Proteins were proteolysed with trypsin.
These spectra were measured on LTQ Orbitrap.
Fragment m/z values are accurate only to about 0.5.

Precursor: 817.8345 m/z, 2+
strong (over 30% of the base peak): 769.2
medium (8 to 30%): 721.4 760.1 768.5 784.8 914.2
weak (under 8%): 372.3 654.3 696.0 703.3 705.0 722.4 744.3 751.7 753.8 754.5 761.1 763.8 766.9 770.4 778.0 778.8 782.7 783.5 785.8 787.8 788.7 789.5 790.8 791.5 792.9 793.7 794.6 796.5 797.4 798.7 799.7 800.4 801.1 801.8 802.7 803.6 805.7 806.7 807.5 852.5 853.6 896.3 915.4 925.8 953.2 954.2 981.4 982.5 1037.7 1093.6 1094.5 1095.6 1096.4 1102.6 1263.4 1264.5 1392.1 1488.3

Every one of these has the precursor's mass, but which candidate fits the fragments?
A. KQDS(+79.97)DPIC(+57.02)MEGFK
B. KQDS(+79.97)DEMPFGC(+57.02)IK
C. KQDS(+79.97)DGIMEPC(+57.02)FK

Choice B, KQDS(+79.97)DEMPFGC(+57.02)IK. For the b and y ions, the match counts are 9 for A, 12 for B and 8 for C.

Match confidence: 99%
Peak labels: 721.4: y6, 981.4: y8, 1096.4: y9, 1263.4: y10, 753.8: y12 2+, 372.3: b3, 654.3: b5, 914.2: b7, 896.3: b7-H2O, 769.2: parent-H3PO4 2+, 722.4: y6 isotope, 915.4: b7 isotope, 982.5: y8 isotope, 1264.5: y10 isotope